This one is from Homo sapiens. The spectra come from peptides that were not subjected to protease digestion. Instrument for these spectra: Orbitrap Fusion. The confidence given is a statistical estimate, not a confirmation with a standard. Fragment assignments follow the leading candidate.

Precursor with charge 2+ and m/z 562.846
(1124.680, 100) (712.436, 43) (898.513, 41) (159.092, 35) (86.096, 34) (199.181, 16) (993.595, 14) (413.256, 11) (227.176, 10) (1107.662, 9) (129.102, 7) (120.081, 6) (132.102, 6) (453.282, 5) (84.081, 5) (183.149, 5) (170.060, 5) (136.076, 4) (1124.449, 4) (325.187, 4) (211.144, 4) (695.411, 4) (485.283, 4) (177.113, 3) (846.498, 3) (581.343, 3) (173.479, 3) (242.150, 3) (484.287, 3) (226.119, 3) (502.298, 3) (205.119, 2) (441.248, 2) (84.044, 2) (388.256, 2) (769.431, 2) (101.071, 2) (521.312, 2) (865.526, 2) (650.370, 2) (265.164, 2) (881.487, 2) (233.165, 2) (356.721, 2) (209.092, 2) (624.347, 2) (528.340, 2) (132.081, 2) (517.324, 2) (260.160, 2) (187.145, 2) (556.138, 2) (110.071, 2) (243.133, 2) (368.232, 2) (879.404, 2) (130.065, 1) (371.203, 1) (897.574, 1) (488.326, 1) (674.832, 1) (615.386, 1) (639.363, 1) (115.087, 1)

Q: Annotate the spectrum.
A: y1 +L at 132.10 | y2 +Q at 260.16 | y3 +K at 388.26 | y4 +N at 502.30 | y5 +I at 615.39 | y6 +P at 712.44 | y6(2+) at 356.72 | y7 +W at 898.51 | b2 +LL at 227.18 | b3 +W at 413.26 | b7 at 865.53 | b8 +Q at 993.60 | y2-H2O at 242.15 | y2-NH3 at 243.13 | y4-H2O at 484.29 | y6-NH3 at 695.41 | y7-NH3 at 881.49 | y7-NH3(2+) at 441.25 | a2 at 199.18 | precursor at 1124.68 | int(PI-CO) at 183.15 | int(PI) at 211.14 | int(PIN) at 325.19 | int(NKQ) at 371.20 | int(PINK) at 453.28 | int(PINKQ) at 581.34 | imm(Q-NH3) at 84.04 | imm(K-NH3) at 84.08 | imm(L/I) at 86.10 | imm(Q) at 101.07 | imm(W) at 159.09

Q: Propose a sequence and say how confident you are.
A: LLWPINKQL, probability 0.99

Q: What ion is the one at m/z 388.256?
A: The peak at m/z 388.256 belongs to y3, i.e. the last 3 residues (KQL), charge 1+.